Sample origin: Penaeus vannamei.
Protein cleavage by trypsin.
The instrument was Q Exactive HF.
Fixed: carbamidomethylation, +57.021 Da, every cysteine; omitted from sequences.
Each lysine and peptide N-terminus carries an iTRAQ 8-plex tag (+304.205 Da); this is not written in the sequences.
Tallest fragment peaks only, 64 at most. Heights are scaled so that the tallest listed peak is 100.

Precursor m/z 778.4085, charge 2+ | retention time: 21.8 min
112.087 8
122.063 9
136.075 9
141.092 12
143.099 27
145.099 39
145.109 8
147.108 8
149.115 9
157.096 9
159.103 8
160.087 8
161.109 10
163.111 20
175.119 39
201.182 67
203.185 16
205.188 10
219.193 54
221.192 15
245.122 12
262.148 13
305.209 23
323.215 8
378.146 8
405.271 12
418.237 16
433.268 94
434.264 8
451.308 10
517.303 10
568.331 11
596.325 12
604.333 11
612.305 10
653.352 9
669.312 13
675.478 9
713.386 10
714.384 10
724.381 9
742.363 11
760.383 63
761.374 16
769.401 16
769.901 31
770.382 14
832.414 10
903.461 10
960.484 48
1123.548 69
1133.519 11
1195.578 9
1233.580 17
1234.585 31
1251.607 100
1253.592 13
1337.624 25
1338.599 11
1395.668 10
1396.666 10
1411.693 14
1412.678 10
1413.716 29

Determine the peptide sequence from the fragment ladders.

The precursor ion (m/z 778.4085, charge 2+) has a neutral mass of 1554.802 Da.

Here is the y series, read from the C-terminus and starting from water plus a proton (19.018):
y1 175.119: +156.101 = R
y2 262.148: +87.029 = S
y(n) 418.237: +156.089 = possibly R, or G + V
y(n) 517.303: +99.066 = V
y(n) 604.333: +87.030 = S
y(n) 832.414: +228.081 = possibly M + P, or N + N
y(n) 903.461: +71.047 = A
y(n) 960.484: +57.023 = G
y(n) 1123.548: +163.064 = Y
From the last y ion to the whole peptide (MH+): 432.26 = Q with the terminal +304.21

Series: b; read from: N-terminus; start: a proton (1.007):
b1 433.268: +432.261 = Q with the terminal +304.21
b2 596.325: +163.057 = Y
b3 653.352: +57.027 = G
b4 724.381: +71.029 = A
b(n) 1195.578: +471.197 = an unread stretch
The last b ion falls 342.22 short of MH+ minus water, which corresponds to an unread stretch

b 1195.578 plus y 418.237 differs from the neutral mass plus two protons by 57.00 = G
b 1195.578 plus y 262.148 differs from the neutral mass plus two protons by 99.09 = V

The steps fix QYGA[228.081 Da]SVGVSR, where a mass stands for residues that they leave open.

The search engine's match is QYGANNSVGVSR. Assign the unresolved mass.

- NN: calculated 228.086, observed 228.081
The peptide's calculated mass is 1554.806 Da.

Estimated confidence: almost certain, 99%
What each peak is: 175.119 [y1+ +R] | 262.148 [y2+ +S] | 418.237 [y4+ +GV] | 517.303 [y5+ +V] | 604.333 [y6+ +S] | 832.414 [y8+ +NN] | 903.461 [y9+ +A] | 960.484 [y10+ +G] | 1123.548 [y11+ +Y] | 433.268 [b1+ +Q] | 596.325 [b2+ +Y] | 653.352 [b3+ +G] | 724.381 [b4+ +A] | 1195.578 [b9+] | 245.122 [y2-NH3+] | 405.271 [a1+] | 568.331 [a2+] | 769.401 [precursor-H2O++] | 769.901 [precursor-NH3++] | 112.087 [imm R-NH3] | 136.075 [imm Y] | 305.209 [cleaved tag]